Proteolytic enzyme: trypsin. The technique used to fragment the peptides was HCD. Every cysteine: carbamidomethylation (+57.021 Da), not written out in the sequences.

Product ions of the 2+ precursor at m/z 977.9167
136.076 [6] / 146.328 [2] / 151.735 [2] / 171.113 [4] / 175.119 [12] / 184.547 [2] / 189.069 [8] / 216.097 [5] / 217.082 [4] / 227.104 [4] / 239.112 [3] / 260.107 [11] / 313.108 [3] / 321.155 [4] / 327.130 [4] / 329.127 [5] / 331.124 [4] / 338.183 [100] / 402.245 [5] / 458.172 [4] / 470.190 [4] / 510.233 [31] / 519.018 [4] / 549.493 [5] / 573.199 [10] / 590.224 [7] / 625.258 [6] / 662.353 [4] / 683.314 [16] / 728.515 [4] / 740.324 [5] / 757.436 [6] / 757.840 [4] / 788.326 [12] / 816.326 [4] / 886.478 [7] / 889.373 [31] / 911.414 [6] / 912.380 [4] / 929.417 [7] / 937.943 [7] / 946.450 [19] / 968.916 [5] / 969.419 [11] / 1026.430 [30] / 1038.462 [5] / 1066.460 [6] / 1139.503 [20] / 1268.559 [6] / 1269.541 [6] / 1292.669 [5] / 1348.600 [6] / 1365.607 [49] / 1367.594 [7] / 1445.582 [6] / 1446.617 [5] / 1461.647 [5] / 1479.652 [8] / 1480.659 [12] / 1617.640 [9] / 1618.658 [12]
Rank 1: MGASENPELHTYDGDYR
Conf.: secure
Competing matches: n/a
Modified residues: none | Monoisotopic mass: 1953.8163 Da | Precursor mass error: +1.3 ppm | Bond coverage: 14 of 16 | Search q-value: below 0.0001
Peak labels: 136.08: Y immonium, 175.12: y1, 189.07: b2, 216.10: int GAS, 217.08: int SE, 227.10: int PE, 239.11: int HT, 260.11: b3, 321.16: y2-17, 329.13: b4-18, 331.12: int SEN, 338.18: y2, 458.17: b5-18, 470.19: int ENPE, 510.23: y4, 573.20: b6-17, 590.22: b6, 625.26: y5, 683.31: y11^2, 740.32: y12^2, 788.33: y6, 816.33: b8, 889.37: y7, 912.38: y16^2, 929.42: b9, 968.92: p-18^2, 969.42: p-17^2, 1026.43: y8, 1038.46: a10, 1066.46: b10, 1139.50: y9, 1268.56: y10, 1348.60: y11-17, 1365.61: y11, 1445.58: b13, 1461.65: y12-18, 1479.65: y12, 1480.66: y12 M+1, 1617.64: b15